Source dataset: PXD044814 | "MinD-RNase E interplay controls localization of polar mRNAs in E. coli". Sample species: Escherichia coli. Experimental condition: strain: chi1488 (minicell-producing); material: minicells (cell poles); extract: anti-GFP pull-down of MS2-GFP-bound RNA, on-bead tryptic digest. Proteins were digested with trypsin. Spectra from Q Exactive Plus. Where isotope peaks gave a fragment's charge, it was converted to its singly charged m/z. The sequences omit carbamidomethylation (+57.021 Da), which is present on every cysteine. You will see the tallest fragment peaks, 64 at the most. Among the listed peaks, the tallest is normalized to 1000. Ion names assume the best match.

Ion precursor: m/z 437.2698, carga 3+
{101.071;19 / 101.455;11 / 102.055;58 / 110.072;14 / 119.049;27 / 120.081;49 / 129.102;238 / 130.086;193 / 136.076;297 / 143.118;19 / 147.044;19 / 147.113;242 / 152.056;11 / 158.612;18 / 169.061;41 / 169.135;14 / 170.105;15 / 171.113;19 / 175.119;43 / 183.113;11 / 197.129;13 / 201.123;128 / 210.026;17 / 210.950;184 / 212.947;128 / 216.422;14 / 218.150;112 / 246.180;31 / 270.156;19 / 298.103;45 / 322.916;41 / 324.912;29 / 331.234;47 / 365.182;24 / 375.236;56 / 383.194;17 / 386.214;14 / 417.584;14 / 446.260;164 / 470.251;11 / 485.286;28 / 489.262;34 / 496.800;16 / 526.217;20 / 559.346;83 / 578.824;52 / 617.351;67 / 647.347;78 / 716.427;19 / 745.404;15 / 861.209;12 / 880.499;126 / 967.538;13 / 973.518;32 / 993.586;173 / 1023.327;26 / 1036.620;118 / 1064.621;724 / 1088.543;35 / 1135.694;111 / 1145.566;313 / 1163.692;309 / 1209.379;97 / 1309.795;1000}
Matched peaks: 1309.795: precursor, 1064.621: b9, 1163.692: b10, 147.113: y1, 129.102: y1-H2O, 130.086: y1-NH3, 993.586: b8, 880.499: b7, 1036.620: a9, 1135.694: a10, 559.346: y5, 102.055: immonium E, 246.180: y2, 270.156: b4^2
First choice: RPERVIEIAVK
P(correct): 99%
Next best: none in contention
PTMs: none | Formula: C58H104N18O16 | Precursor error: -0.2 ppm | Matched intensity: 57% | Protein match: Large ribosomal subunit protein uL13 (rplM, P0AA12) | Position in protein: 96-106 | Species: Escherichia coli | Neutral mass: 1308.788 Da | Residues whose order the peaks leave open: R1-R4, V5-I6